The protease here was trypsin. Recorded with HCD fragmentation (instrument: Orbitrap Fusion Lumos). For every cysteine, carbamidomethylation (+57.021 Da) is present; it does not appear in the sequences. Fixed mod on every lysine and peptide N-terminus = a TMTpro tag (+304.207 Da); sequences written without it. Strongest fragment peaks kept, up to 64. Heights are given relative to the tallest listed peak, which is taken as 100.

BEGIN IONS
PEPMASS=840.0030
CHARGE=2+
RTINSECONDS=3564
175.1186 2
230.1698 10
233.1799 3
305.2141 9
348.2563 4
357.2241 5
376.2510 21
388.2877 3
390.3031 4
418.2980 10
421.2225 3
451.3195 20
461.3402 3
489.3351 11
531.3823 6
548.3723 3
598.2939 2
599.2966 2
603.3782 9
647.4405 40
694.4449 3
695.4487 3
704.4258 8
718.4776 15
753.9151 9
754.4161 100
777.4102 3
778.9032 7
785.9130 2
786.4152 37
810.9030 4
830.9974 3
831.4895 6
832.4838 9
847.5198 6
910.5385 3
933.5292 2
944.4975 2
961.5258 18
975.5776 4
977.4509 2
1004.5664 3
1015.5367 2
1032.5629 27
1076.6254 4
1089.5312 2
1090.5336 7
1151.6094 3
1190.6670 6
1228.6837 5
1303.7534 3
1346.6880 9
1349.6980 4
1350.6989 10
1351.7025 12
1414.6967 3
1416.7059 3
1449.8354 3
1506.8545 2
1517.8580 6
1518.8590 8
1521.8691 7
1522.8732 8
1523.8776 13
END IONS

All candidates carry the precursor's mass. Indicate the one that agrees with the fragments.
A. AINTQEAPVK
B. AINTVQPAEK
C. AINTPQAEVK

Candidate A. Counting the matched b and y ions gives 16 for A, 10 for B and 10 for C.

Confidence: confident
Fragment assignments:
451.3195  y1+
647.4405  y3+
718.4776  y4+
847.5198  y5+
975.5776  y6+
1076.6254  y7+
1190.6670  y8+
1303.7534  y9+
376.2510  b1+
489.3351  b2+
603.3782  b3+
704.4258  b4+
832.4838  b5+
961.5258  b6+
1032.5629  b7+
1228.6837  b9+
944.4975  b6-NH3+
1015.5367  b7-NH3+
348.2563  a1+
461.3402  a2+
933.5292  a6+
1004.5664  a7+
830.9974  precursor-H2O++
831.4895  precursor-NH3++
305.2141  cleaved tag